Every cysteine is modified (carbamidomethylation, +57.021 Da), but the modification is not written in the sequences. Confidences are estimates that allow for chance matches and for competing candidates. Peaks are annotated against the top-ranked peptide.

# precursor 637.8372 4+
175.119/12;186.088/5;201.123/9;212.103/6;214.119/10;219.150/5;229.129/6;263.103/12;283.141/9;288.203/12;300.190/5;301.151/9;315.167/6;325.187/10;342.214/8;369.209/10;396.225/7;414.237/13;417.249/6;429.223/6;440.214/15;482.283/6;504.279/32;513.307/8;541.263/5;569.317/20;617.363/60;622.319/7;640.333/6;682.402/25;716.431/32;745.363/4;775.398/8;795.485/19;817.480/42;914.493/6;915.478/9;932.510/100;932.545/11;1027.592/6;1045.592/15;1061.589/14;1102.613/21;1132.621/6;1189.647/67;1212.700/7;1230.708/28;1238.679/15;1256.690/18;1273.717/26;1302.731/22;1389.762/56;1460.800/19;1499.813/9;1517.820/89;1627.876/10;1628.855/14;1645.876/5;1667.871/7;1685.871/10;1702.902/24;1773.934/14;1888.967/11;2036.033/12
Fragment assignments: y1 +R (175.12); y4 +LGH (482.28); y5 +S (569.32); y6 +L (682.40); y7 +L (795.49); y8 +H (932.55); y9 +E (1061.59); y10 +A (1132.62); y11 +G (1189.65); y12 +L (1302.73); y13 +S (1389.76); y14 +A (1460.80); y15 +G (1517.82); y16 +Q (1645.88); y17 +G (1702.90); y18 +A (1773.93); y19 +D (1888.97); y20 +F (2036.03); b2 +VN (214.12); b3 +S (301.15); b4 +L (414.24); b5 +V (513.31); b7 +FD (775.40); y15-H2O (1499.81); y16-H2O (1627.88); y16-NH3 (1628.86); y17-NH3 (1685.87); b3-H2O (283.14); b4-H2O (396.23); int GQ (186.09); int SL (201.12); int FD (263.10); int SLV (300.19); int NSL (315.17)
Proposed peptide: VNSLVFDAGQGASLGAEHLLSLGHR
Confidence: very high, 99%
Modifications: none; Elemental formula: C111H178N34O35; Calculated mass: 2547.3194 Da; Precursor mass error: +0.1 ppm; Matched intensity: 52%; Cleavages seen: 21 of 24; Protein: LacI family DNA-binding transcriptional regulator (HWQ14_22165, A0A7H8UJY0); Position in protein: 154-178; Residues the ladder does not order: V1-N2, L22-H24

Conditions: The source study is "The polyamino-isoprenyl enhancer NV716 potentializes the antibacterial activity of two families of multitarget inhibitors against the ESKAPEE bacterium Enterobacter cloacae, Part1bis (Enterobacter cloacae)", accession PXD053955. Species: Enterobacter cloacae. Conditions of this sample: strain: ATCC 23355; material: cell lysate; extract: streptavidin enrichment of click-labelled proteins. Digestion of the proteins employed trypsin. The data come from Q Exactive Plus. Fragment peaks have been charge-reduced to 1+ wherever their charge could be determined.